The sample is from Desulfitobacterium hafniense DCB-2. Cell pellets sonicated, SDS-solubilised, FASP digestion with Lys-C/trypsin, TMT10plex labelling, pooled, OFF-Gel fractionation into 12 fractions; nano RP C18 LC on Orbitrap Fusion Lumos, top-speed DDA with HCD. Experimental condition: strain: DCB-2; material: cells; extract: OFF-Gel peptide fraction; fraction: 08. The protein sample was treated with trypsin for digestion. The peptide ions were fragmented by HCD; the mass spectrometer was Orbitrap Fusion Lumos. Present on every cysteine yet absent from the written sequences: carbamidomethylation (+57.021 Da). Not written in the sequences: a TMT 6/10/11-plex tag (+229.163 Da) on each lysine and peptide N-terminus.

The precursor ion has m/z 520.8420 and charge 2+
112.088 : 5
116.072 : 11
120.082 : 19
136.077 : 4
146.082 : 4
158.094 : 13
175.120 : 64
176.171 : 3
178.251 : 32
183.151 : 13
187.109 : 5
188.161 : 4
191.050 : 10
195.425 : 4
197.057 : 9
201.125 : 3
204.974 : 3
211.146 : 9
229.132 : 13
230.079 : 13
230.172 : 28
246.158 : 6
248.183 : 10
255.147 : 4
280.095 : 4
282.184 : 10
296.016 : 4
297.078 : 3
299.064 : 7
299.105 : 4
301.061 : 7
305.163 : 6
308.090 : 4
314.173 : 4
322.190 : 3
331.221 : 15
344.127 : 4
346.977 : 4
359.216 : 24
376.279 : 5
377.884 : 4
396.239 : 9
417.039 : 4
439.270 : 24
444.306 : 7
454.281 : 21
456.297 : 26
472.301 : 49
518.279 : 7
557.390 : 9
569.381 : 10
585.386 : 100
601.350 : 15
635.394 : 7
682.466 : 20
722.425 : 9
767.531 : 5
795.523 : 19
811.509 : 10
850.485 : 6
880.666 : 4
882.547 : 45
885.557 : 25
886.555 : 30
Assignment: ELLPLAR, probability 0.95
Modifications: only the fixed ones
Elemental formula: C45[13C]4H86N11[15N]O12
Theoretical neutral mass: 1039.6593 Da
Matched intensity: 54%
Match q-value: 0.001
Order taken from the database: P4-L5
Annotated peaks: 112.088 = imm. R-NH3 | 158.094 = y1-NH3 | 175.120 = y1 | 183.151 = int LP-CO | 211.146 = int LP | 229.132 = y2-NH3 | 230.172 = tag ion | 246.158 = y2 | 282.184 = int PLA | 331.221 = a1 | 359.216 = b1 | 439.270 = y4-NH3 | 444.306 = a2 | 456.297 = y4 | 472.301 = b2 | 557.390 = a3 | 569.381 = y5 | 585.386 = b3 | 682.466 = y6 | 767.531 = a5 | 795.523 = b5